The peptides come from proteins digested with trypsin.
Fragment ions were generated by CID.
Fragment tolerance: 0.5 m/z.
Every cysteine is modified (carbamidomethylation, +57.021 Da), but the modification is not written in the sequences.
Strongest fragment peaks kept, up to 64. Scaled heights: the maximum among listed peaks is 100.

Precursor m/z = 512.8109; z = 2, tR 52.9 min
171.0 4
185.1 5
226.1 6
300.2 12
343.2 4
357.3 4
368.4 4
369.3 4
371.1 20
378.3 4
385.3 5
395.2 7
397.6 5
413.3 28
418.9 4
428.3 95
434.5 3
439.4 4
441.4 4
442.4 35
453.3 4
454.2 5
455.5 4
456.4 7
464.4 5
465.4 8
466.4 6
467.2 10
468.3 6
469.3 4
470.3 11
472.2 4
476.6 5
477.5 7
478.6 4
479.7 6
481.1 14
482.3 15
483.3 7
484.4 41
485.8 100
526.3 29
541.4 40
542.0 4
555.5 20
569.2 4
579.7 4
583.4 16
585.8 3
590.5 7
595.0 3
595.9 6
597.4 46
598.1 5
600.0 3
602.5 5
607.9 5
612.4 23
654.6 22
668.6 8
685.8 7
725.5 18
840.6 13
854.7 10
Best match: LADLAGIPVR [99%]
Modified residues: none; Precursor error: -0.4 ppm; Intensity explained: 26%; Cleavages seen: 5 of 9; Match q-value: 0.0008; Observed mass: 1023.607 Da; Residues the ladder does not order: L1-A2, G6-I7, P8-R10
Peak annotations:
185.1 b2
300.2 b3
385.3 a4
395.2 b4-H2O
413.3 b4
484.4 y4 or b5
541.4 y5
612.4 y6
654.6 b7
725.5 y7
840.6 y8